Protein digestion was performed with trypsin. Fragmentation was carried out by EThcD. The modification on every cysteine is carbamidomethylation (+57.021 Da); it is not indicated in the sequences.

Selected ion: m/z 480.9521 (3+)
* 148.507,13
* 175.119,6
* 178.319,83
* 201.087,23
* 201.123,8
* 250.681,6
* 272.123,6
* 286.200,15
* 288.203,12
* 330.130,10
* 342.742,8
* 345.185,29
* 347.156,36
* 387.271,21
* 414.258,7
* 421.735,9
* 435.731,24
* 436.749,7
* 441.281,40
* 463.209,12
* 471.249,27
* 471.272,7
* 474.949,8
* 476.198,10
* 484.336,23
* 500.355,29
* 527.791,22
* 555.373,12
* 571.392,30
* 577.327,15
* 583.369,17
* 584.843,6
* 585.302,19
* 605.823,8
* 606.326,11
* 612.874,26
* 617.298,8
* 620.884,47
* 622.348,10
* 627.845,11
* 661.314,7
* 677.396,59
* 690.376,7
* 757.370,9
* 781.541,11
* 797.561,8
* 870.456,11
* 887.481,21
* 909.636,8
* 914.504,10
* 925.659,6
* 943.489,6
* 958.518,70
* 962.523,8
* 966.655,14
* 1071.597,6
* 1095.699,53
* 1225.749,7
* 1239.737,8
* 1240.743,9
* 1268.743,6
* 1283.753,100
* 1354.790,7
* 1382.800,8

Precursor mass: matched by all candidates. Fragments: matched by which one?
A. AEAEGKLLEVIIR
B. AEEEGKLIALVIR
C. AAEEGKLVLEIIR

Final answer: B, AEEEGKLIALVIR. Matching b, y, c and z ions: 15 for A, 34 for B and 6 for C.

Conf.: very strong
Labelled peaks: 1283.75 c(12)+ | 958.52 c(9)+ | 677.40 z(12)++ | 1095.70 z(10)+ | 620.88 y(11)++ | 347.16 c(3)+ | 571.39 y(5)+ | 500.36 y(4)+ | 471.25 b(9)++ | 612.87 z(11)++ | 435.73 b(8)++ | 484.34 z(4)+ | 201.09 b(2)+ | 527.79 b(10)++ | 887.48 c(8)+ | 387.27 y(3)+ | 577.33 b(11)++ | 286.20 y(5)++ | 966.66 z(9)+ | 288.20 y(2)+ | 555.37 z(5)+ | 870.46 b(8)+ | 781.54 z(7)+ | 476.20 c(4)+ | 330.13 b(3)+ | 757.37 b(7)+ | 342.74 y(6)++ | 797.56 y(7)+ | 474.95 precursor-H2O+++ | 909.64 z(8)+ | 1225.75 z(11)+H+ | 1354.79 z(12)+H+ | 414.26 y(11)+++ | 661.31 c(6)+ | 250.68 y(4)++ | 175.12 y(1)+ | 925.66 y(8)+ | 1071.60 c(10)+